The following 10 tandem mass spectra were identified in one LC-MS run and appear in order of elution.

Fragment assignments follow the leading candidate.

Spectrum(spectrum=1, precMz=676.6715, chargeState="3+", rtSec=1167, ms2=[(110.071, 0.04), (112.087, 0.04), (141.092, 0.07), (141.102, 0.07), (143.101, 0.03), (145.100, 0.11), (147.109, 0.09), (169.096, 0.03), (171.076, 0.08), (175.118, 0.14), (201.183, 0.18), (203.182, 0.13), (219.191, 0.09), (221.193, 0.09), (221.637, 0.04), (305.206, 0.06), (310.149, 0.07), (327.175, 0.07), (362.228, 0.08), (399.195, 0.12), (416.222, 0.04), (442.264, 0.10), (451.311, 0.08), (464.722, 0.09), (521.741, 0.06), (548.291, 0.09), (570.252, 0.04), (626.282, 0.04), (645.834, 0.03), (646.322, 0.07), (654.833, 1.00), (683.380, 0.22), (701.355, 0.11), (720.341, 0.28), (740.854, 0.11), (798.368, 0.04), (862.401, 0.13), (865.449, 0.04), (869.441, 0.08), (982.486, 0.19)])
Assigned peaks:
451.311 y1 +K[iTRAQ8plex]
701.355 y3 +C[Methylthio]T
869.441 y5 +PA
442.264 b1 +[iTRAQ8plex]-H
221.637 b1++
464.722 b5++
521.741 b6++ +N
570.252 b7-NH3++
110.071 Imm-H
Putative peptide: [iTRAQ8plex]-HENENNNPAC[Methylthio]TK[iTRAQ8plex] via the M+3 peak
Chance of being right: 0.90
Also possible: none found
Neutral mass: 2026.993 Da (M+3 peak) | Order not shown by the fragments: E2-N5, P8-A9, C10-T11

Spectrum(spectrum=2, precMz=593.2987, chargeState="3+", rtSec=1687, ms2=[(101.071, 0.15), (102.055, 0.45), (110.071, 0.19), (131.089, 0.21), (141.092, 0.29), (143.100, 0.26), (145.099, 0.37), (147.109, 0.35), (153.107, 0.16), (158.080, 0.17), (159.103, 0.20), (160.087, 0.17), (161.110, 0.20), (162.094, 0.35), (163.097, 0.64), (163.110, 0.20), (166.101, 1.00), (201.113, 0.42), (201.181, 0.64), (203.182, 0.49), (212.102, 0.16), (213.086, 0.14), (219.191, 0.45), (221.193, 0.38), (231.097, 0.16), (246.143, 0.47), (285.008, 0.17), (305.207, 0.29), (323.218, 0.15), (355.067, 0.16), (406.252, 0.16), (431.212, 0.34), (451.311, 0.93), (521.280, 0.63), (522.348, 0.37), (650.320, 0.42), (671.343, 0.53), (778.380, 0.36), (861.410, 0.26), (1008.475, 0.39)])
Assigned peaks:
451.311 y1 +K[iTRAQ8plex]
522.348 y2 +A
671.343 y3 +C[Methylthio]
406.252 b1 +[iTRAQ8plex]-T
521.280 b2 +D
650.320 b3 +E
778.380 b4 +Q
861.410 b5-H2O
101.071 Imm-Q
102.055 Imm-E
305.207 tag ion
Putative peptide: [iTRAQ8plex]-TDEQTEVC[Methylthio]AK[iTRAQ8plex]
Chance of being right: 0.99
Also possible: none found
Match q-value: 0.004 | Neutral mass: 1776.874 Da | Order not shown by the fragments: T5-V7

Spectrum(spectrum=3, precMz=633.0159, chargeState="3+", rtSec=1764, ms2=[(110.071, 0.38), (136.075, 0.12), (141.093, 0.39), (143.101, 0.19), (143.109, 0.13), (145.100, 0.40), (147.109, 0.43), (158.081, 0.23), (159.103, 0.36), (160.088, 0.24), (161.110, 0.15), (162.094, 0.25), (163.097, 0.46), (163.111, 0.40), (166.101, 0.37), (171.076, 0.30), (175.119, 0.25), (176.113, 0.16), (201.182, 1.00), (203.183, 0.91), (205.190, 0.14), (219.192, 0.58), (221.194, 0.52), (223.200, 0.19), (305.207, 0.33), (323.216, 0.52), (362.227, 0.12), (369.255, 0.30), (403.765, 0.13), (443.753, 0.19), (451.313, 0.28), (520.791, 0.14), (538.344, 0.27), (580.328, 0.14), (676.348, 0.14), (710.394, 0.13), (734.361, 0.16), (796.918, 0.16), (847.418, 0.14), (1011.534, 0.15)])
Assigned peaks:
451.313 y1 +K[iTRAQ8plex]
538.344 y2 +S
710.394 y4 +GD
1011.534 y7 +PGF
369.255 b1++ +[iTRAQ8plex]-K[iTRAQ8plex]
443.753 b2++ +C[Methylthio]
520.791 b4++ +PG
305.207 tag ion
Putative peptide: [iTRAQ8plex]-K[iTRAQ8plex]C[Methylthio]PGFGDSK[iTRAQ8plex]
Chance of being right: 0.90
Also possible: none found
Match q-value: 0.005 | Neutral mass: 1896.026 Da | Order not shown by the fragments: P3-G4, G6-D7

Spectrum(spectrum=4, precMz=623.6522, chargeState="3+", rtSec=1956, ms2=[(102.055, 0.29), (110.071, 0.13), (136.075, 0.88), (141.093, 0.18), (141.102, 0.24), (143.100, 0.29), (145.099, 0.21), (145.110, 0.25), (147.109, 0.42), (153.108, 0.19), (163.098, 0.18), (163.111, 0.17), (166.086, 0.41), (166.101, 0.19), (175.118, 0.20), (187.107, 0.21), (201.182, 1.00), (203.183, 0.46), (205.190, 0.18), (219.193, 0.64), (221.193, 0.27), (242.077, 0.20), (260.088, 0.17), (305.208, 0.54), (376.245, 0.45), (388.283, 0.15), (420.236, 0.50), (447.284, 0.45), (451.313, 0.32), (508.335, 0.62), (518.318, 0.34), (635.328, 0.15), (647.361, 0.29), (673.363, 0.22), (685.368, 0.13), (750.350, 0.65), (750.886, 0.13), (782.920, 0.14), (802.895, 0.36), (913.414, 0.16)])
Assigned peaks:
166.086 y1 +F
420.236 b1 +[iTRAQ8plex]-N[Deamidated]
635.328 b3 +TN
750.350 b4 +D
913.414 b5 +Y
673.363 b6++ +K[iTRAQ8plex]
802.895 b9++ +GSD
242.077 int(GSD-H2O)
260.088 int(GSD)
136.075 Imm-Y
305.208 tag ion
Putative peptide: [iTRAQ8plex]-N[Deamidated]TNDYK[iTRAQ8plex]GSDVF
Chance of being right: 0.98
Also possible: none found
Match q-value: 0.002 | Neutral mass: 1867.935 Da | Order not shown by the fragments: T2-N3, G7-D9

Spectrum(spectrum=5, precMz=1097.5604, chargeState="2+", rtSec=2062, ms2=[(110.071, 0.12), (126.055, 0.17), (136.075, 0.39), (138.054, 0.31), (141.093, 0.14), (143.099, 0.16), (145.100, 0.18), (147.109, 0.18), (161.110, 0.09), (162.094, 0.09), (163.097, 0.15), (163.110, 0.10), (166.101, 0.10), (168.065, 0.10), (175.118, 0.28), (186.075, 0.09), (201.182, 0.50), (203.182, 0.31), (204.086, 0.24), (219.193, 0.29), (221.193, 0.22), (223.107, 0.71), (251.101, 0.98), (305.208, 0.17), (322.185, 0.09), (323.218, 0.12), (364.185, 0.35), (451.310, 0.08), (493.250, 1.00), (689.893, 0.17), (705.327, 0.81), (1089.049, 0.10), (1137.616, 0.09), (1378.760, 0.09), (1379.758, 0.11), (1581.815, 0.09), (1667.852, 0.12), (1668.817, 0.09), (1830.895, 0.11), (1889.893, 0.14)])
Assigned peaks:
175.118 y1 +R
322.185 y2 +F
493.250 y4 +GN
705.327 y6 +PD
1137.616 y7 +K[iTRAQ8plex]
1378.760 y9 +LQ
689.893 y9++
1667.852 y12 +SSD
1830.895 y13 +Y
251.101 b2 +SY
364.185 b3 +I
223.107 a2
1089.049 prec-NH3++
136.075 Imm-Y
1379.758 y9 M+1
Putative peptide: SYIYSSDLQK[iTRAQ8plex]PDGNFR
Chance of being right: 0.99
Also possible: none found
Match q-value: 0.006 | Neutral mass: 2193.106 Da | Order not shown by the fragments: S1-Y2, S5-D7, L8-Q9, P11-D12, G13-N14

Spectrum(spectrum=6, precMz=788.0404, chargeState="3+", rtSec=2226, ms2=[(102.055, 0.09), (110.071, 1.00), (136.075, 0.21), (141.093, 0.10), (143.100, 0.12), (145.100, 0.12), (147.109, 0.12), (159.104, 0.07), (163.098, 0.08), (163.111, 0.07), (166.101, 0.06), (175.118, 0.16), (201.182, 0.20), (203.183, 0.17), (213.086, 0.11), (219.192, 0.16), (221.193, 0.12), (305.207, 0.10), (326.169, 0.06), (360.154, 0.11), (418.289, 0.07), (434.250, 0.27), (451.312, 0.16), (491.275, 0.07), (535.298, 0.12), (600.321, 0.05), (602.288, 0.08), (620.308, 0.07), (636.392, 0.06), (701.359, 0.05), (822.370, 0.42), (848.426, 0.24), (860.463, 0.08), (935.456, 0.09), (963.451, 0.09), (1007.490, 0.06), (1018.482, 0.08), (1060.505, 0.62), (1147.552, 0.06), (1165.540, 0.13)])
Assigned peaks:
175.118 y1 +R
602.288 y4 +YYT
701.359 y5 +V
848.426 y6 +F
963.451 y7 +D
1060.505 y8 +P
434.250 b1 +[iTRAQ8plex]-E
491.275 b2 +G
620.308 b3 +E
822.370 b5 +SD
935.456 b6 +I
1165.540 b8 +TE
1018.482 b7-H2O
1147.552 b8-H2O
213.086 int(PD)
360.154 int(PDF)
102.055 Imm-E
110.071 Imm-H
136.075 Imm-Y
Putative peptide: [iTRAQ8plex]-EGESDITEHPDFVYYTR
Chance of being right: 0.99
Also possible: none found
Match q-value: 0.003 | Neutral mass: 2361.099 Da | Order not shown by the fragments: S4-D5, T7-E8, Y14-T16

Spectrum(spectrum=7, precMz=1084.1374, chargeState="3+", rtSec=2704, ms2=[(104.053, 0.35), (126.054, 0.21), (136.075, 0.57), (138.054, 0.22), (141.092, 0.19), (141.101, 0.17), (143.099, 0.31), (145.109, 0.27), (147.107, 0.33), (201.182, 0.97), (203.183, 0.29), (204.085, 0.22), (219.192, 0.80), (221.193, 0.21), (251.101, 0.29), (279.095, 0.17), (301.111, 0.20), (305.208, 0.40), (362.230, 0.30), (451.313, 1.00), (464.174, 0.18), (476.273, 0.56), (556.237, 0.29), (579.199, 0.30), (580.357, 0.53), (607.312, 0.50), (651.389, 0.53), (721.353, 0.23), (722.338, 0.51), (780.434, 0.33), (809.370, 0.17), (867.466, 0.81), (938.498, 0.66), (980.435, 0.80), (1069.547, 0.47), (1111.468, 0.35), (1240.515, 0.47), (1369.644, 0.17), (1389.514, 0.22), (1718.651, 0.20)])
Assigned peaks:
451.313 y1 +K[iTRAQ8plex]
580.357 y2 +E
651.389 y3 +A
780.434 y4 +E
867.466 y5 +S
938.498 y6 +A
1069.547 y7 +M
1369.644 y10 +DNA
362.230 b1 +[iTRAQ8plex]-G
476.273 b2 +N
607.312 b3 +M
722.338 b4 +N[Deamidated]
809.370 b5 +S
980.435 b7 +GN
1111.468 b8 +M
1240.515 b9 +E
1389.514 b10 +C[Methylthio]
1718.651 b13 +TLD
251.101 int(DY-CO)
279.095 int(DY)
301.111 int(DNA)
464.174 int(YDNA)
104.053 Imm-M
136.075 Imm-Y
305.208 tag ion
Putative peptide: [iTRAQ8plex]-GNMN[Deamidated]SGNMEC[Methylthio]TLDYDNAMASEAEK[iTRAQ8plex]
Chance of being right: 0.95
Also possible: none found
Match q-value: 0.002 | Neutral mass: 3249.390 Da | Order not shown by the fragments: G6-N7, T11-D13, D15-A17

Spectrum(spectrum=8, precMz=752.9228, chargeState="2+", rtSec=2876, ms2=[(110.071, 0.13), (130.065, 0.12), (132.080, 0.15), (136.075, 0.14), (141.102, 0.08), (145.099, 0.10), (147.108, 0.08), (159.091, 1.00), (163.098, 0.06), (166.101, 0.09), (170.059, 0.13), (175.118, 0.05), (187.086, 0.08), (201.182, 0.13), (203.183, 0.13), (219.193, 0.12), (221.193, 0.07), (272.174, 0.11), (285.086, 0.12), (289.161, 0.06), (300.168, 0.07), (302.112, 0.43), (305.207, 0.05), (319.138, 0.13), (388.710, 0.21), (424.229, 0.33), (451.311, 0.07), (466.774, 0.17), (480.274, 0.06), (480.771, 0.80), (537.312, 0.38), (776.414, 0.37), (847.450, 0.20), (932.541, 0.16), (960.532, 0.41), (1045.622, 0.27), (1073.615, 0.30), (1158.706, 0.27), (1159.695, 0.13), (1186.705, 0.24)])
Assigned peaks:
319.138 y2 +WN
776.414 b4
847.450 b5 +A
424.229 b5++
960.532 b6 +L
480.771 b6++
1073.615 b7 +L
537.312 b7++
1186.705 b8 +L
302.112 y2-NH3
932.541 a6
1045.622 a7
1158.706 a8
272.174 int(LW-CO)
300.168 int(LW)
159.091 Imm-W
Putative peptide: [iTRAQ8plex]-RAEDALLLWN
Chance of being right: 0.98
Also possible: none found
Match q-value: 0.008 | Neutral mass: 1503.831 Da | Order not shown by the fragments: R1-D4, W9-N10

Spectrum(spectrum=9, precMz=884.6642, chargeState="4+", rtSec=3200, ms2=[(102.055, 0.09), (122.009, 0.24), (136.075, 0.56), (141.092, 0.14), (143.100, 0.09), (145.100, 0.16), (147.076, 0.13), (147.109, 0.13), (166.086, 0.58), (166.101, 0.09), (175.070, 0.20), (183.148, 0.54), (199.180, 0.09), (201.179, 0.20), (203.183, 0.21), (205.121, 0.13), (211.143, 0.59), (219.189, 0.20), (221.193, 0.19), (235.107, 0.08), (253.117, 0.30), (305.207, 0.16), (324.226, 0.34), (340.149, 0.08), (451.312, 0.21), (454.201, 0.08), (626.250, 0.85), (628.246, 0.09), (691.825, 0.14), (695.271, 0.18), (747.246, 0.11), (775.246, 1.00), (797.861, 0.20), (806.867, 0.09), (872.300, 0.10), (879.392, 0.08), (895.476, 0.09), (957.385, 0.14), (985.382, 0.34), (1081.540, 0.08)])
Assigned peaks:
166.086 y1 +F
253.117 y2 +S
340.149 y3 +S
454.201 b1 +[iTRAQ8plex]-C[Methylthio]
626.250 b3 +GD
775.246 b4 +C[Methylthio]
872.300 b5 +P
985.382 b6 +I
235.107 y2-H2O
957.385 a6
147.076 int(SS-CO)
175.070 int(SS)
183.148 int(PI-CO)
211.143 int(PI)
324.226 int(PLL)
895.476 int(PSYK[iTRAQ8plex]D)
102.055 Imm-E
136.075 Imm-Y
Putative peptide: [iTRAQ8plex]-C[Methylthio]GDC[Methylthio]PIPSYK[iTRAQ8plex]DWDADETYPLLISSF
Chance of being right: 0.90
Also possible: none found
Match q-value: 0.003 | Neutral mass: 3534.628 Da | Order not shown by the fragments: G2-D3, P7-I22

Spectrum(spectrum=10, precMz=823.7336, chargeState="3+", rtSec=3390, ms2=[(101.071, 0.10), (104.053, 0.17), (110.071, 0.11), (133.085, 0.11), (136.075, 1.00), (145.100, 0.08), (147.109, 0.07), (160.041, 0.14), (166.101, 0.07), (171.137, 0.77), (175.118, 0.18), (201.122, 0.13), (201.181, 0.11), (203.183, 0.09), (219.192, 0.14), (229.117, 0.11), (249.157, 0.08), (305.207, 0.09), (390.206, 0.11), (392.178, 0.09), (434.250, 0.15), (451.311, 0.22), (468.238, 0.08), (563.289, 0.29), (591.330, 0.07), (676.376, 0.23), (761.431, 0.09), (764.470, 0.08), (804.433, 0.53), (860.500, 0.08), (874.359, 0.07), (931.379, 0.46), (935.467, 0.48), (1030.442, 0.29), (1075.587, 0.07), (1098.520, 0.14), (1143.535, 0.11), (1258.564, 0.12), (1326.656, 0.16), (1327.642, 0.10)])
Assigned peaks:
175.118 y1 +R
874.359 y7
931.379 y8 +G
1030.442 y9 +V
1143.535 y10 +I
1258.564 y11 +D
434.250 b1 +[iTRAQ8plex]-E
563.289 b2 +E
676.376 b3 +L
804.433 b4 +Q
935.467 b5 +M
1098.520 b6 +Y
1326.656 b8 +ID
201.122 int(ID-CO)
229.117 int(ID)
392.178 int(YID)
101.071 Imm-Q
104.053 Imm-M
110.071 Imm-H
136.075 Imm-Y
Putative peptide: [iTRAQ8plex]-EELQMYIDIVGANC[Methylthio]HVER
Chance of being right: 0.99
Also possible: none found
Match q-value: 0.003 | Neutral mass: 2468.179 Da | Order not shown by the fragments: A12-E17

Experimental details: Sample origin: Trichinella pseudospiralis. ES proteins digested enzymatically, labelled with iTRAQ (113/117 USA, 114/118 AUS, 115/119 RUS), pooled and fractionated; LC-MS/MS on Q Exactive. Recorded for this sample: material: excretory-secretory products of muscle larvae; time: muscle larva stage; isolates mixed: USA, Australia, Russia (2 channels each). Digestion enzyme: trypsin. Mass spectrometer: Q Exactive.